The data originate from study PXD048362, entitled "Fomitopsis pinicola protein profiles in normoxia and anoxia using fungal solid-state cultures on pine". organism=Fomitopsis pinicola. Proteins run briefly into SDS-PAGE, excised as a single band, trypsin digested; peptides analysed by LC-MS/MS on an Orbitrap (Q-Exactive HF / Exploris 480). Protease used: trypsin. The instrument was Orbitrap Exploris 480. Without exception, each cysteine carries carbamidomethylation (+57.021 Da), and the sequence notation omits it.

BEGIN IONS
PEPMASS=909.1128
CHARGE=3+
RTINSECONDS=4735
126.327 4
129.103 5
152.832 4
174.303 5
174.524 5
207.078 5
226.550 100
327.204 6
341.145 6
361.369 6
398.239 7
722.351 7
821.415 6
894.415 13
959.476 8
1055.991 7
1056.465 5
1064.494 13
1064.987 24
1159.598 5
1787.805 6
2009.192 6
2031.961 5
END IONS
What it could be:
1) VLNASLPNEPSGSWDSIHVFEAAER	highly likely
Explained intensity: 37%
Bonds covered: 6 of 24
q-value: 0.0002
Observed mass: 2724.317 Da
Order not fixed by the main ion series: V1-N3, S5-L6, P7-E9, P10-H18, F20-R25
Fragment assignments: 327.204 b3, 341.145 int PNE, 398.239 b4, 722.351 y6, 821.415 y7, 894.415 y16 2+, 1055.991 y19-NH3 2+, 1064.494 y19 2+, 1064.987 y19 2+ iso1, 1787.805 y16